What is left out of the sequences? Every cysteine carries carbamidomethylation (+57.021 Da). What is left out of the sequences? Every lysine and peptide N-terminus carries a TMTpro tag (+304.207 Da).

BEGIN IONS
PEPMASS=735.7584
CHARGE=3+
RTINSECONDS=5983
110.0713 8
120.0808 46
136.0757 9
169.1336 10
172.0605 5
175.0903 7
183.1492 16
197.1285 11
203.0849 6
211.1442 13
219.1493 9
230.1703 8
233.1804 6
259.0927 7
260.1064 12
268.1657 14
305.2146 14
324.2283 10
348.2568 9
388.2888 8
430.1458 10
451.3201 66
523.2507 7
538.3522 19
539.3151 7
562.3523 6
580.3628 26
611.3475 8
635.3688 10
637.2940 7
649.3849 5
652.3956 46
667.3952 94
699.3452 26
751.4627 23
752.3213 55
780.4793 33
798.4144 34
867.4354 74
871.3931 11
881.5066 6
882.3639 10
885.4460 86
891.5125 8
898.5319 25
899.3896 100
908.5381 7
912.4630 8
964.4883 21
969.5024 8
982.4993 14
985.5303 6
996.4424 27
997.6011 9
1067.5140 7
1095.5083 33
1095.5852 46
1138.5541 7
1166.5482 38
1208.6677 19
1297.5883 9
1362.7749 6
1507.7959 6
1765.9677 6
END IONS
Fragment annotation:
885.4460 b5
867.4354 b5-H2O
451.3201 y1
652.3956 y3
1095.5852 b7
120.0808 imm F
798.4144 b4
699.3452 b3
898.5319 y5
751.4627 y4
964.4883 b6-H2O
538.3522 y2
1208.6677 b8
183.1492 int(PL-CO)
305.2146 whole tag
982.4993 b6
211.1442 int(PL)
260.1064 int(CV)
324.2283 int(PLL)
635.3688 y3-NH3
997.6011 y6
539.3151 b2
881.5066 y5-NH3
First choice: SFCVSPLLVFVNSK (confident)
Elemental formula: C90[13C]14H167N19[15N]4O26S
Precursor mass error: +0.4 ppm
Share of listed intensity explained: 49%
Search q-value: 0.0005
Protein: Diacylglycerol kinase (Dgkh, D3ZSZ6)
Residues: 518-531
Neutral mass: 2204.253 Da

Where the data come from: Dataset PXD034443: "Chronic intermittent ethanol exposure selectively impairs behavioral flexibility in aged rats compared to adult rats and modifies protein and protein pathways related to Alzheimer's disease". Sample organism: Rattus norvegicus. Sample conditions: material: hippocampus; time: aged (70 weeks old at start); tmt mix: ethanol gavage and water gavage rats; fraction: 4. The proteins underwent trypsin digestion. MS used: Q Exactive HF.